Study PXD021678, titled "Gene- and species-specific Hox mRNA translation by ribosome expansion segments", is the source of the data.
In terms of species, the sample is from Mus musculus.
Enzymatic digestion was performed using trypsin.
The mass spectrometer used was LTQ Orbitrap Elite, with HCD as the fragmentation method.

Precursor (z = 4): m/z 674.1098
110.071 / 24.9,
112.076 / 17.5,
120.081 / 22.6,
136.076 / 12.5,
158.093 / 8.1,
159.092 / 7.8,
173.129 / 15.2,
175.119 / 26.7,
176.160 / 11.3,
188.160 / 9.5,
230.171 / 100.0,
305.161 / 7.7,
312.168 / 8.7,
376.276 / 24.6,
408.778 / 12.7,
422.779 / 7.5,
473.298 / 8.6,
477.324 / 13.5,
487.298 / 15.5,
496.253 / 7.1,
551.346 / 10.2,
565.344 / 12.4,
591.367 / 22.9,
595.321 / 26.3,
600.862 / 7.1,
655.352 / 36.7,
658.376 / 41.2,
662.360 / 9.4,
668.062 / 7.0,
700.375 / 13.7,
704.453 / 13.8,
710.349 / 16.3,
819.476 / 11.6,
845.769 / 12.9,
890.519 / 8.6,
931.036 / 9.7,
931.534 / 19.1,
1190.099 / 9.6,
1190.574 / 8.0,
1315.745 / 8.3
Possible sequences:
1. [TMT6plex]-GSK[TMT6plex]WNTK[TMT6plex]ESYDDVSSFR (highly likely)
Molecular formula: C111[13C]12H188N27[15N]3O37; Theoretical neutral mass: 2692.4065 Da; Error: +1.3 ppm; Explained intensity: 37%; Backbone bonds with an ion: 4 of 16; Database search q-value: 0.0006; Organism: Mus musculus; Stretches of unproven order: G1-D11, S14-F16
Peak annotations: 230.171 = tag ion | 175.119 = y1 | 595.321 = y5 | 120.081 = imm F | 710.349 = y6 | 700.375 = b12^3+ | 136.076 = imm Y | 158.093 = y1-17 | 159.092 = imm W | 305.161 = y2-17 | 496.253 = y4